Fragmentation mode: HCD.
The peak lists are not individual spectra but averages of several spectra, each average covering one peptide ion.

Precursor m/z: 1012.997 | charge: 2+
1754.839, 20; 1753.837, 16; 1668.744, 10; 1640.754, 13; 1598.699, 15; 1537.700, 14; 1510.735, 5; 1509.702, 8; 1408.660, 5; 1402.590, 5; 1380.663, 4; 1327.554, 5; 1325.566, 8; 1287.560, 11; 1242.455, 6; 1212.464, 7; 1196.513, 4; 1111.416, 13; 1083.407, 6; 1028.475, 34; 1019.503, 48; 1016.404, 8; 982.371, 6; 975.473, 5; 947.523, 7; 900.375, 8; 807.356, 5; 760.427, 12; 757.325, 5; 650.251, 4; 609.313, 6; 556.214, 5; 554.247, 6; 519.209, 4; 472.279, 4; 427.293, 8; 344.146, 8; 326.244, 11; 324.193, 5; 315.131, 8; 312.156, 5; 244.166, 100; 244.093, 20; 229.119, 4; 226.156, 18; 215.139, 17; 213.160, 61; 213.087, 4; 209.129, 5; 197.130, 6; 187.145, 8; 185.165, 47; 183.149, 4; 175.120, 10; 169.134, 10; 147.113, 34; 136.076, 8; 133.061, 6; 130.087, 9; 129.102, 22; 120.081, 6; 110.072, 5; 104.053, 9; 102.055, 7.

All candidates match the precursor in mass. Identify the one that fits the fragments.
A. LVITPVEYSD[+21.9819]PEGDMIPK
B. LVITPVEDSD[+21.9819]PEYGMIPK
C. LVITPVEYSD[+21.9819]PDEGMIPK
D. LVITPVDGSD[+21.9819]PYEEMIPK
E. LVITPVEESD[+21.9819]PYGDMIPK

Option D.

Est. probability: 99%
Fragment matches:
y2	244.17
b2	213.16
b10	1019.50
a2	185.17
y1	147.11
y1-H2O	129.10
y2-H2O	226.16
internal IT	215.14
y14	1598.70
b14	1537.70
a15	1640.75
b3	326.24
y11	1287.56
b15	1668.74
internal PV-CO	169.13
Imm-M	104.05
y1-NH3	130.09
a14	1509.70
internal IT-CO	187.15
Imm-Y	136.08
b4	427.29
Imm-E	102.06
internal PV	197.13
b13	1408.66
y12	1402.59
internal PVD	312.16
internal PYEEM	650.25
internal PYEE	519.21
a13	1380.66